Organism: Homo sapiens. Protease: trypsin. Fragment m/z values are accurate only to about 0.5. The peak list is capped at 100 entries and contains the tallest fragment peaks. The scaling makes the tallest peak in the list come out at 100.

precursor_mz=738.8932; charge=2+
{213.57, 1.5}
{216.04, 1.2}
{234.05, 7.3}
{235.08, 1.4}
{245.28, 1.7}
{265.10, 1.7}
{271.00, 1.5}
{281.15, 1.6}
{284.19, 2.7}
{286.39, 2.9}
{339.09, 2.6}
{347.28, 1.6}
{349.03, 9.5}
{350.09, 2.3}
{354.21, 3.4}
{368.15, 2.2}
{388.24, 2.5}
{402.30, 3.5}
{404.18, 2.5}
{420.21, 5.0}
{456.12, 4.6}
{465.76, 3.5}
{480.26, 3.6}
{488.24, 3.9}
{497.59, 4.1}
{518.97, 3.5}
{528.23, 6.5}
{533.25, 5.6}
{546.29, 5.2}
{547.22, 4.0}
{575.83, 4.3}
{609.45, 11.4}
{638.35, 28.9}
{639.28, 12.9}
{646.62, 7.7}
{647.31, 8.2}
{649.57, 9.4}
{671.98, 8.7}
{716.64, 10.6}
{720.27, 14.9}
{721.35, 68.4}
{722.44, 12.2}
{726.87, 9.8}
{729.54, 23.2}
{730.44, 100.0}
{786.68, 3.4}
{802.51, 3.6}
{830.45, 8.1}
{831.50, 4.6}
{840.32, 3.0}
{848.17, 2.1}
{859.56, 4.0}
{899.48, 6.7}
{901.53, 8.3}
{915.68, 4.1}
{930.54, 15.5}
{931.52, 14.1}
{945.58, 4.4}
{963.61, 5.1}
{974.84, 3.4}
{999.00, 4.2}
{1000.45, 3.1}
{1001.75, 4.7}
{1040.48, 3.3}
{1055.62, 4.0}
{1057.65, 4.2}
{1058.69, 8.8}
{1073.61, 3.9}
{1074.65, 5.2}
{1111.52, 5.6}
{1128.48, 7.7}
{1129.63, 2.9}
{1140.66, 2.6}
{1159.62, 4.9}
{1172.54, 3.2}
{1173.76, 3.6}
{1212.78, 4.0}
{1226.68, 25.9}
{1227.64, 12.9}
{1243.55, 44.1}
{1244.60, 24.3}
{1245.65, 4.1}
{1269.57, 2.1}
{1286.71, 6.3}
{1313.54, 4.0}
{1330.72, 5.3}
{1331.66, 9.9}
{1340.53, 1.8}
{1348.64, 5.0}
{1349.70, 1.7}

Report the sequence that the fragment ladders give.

The neutral mass calculated from the precursor m/z 738.8932 and charge 2+ is 1475.772 Da.

y ladder, read from the C-terminal end, beginning with water plus a proton (19.018):
y2 234.05: +215.03 = a gap (could be K/Q + S, or N + T, in either order)
y3 349.03: +114.98 = D
y4 420.21: +71.18 = A
y5 533.25: +113.04 = L/I
y? 830.45: +297.20 = a gap (could be C(+57.02) + H, in either order)
y? 1073.61: +243.16 = a gap (could be D + K/Q, or E + N, or G + W, or R + S, in either order)
y? 1172.54: +98.93 = V
y? 1286.71: +114.17 = N
Subtract the last y ion from the whole peptide (MH+): 190.07 = an unread stretch

b ions in order from the N-terminus, measured from a proton (1.007):
b? 404.18: +403.17 = an unread stretch
b? 647.31: +243.13 = a gap (could be D + K/Q, or E + N, or G + W, or R + S, in either order)
b? 1057.65: +410.34 = an unread stretch
b? 1128.48: +70.83 = A
b? 1243.55: +115.07 = D
b? 1330.72: +87.17 = S
Going from the last b ion to the whole peptide (MH+ minus water): 128.05 = K/Q

Combined: <gap 190.07>NV<gap 243.13><gap 297.20>LADS(K/Q). These steps give only the mass of each gap. L is written for L/I.

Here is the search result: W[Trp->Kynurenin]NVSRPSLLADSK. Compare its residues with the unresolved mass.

W[Trp->Kynurenin] accounts for the 190.07 gap (calc. 190.074).
SR accounts for the 243.13 gap (calc. 243.133).
PSL accounts for the 297.20 gap (calc. 297.169).
The whole peptide comes to 1475.773 Da, against 1475.772 measured.

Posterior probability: 90%
Assigned peaks:
| m/z | ion |
|---|---|
| 234.05 | y2+ |
| 349.03 | y3+ |
| 350.09 | y3+ 13C |
| 404.18 | b3+ |
| 420.21 | y4+ |
| 533.25 | y5+ |
| 647.31 | b5+ |
| 830.45 | y8+ |
| 1040.48 | b9-NH3+ |
| 1055.62 | y10-H2O+ |
| 1057.65 | b9+ |
| 1073.61 | y10+ |
| 1111.52 | b10-NH3+ |
| 1128.48 | b10+ |
| 1129.63 | b10+ 13C |
| 1172.54 | y11+ |
| 1226.68 | b11-NH3+ |
| 1227.64 | b11-NH3+ 13C |
| 1243.55 | b11+ |
| 1244.60 | b11+ 13C |
| 1286.71 | y12+ |
| 1313.54 | b12-NH3+ |
| 1330.72 | b12+ |